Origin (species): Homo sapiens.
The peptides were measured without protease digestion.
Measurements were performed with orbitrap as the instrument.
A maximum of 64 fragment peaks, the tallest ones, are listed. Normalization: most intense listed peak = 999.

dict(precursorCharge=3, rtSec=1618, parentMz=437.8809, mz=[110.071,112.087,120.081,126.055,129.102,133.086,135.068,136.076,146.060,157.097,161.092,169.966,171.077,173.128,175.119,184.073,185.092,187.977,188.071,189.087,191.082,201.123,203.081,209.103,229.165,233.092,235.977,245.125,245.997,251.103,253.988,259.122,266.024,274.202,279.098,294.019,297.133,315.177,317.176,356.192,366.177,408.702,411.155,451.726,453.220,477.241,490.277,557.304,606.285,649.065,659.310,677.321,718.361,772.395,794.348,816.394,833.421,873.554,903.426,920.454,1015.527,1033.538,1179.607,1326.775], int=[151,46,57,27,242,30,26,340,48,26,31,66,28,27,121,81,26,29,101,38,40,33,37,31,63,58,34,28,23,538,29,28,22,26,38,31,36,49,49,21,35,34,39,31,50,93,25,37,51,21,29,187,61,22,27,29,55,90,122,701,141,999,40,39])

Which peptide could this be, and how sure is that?
DYISRAESQSR
Posterior probability: 99%

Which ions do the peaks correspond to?
112.087 imm(R-NH3)
136.076 imm(Y)
173.128 internal IS-CO
175.119 y1
201.123 internal IS
245.125 y2-NH3
251.103 a2
279.098 b2
315.177 internal SRA
408.702 y7-NH3²⁺
451.726 y8-H2O²⁺
477.241 y4
606.285 y5
659.310 y6-H2O
677.321 y6
816.394 y7-NH3
833.421 y7
903.426 y8-NH3
920.454 y8
1015.527 y9-H2O
1033.538 y9

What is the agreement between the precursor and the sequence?
By calculation the m/z is 437.8811, which means an error of -0.5 ppm.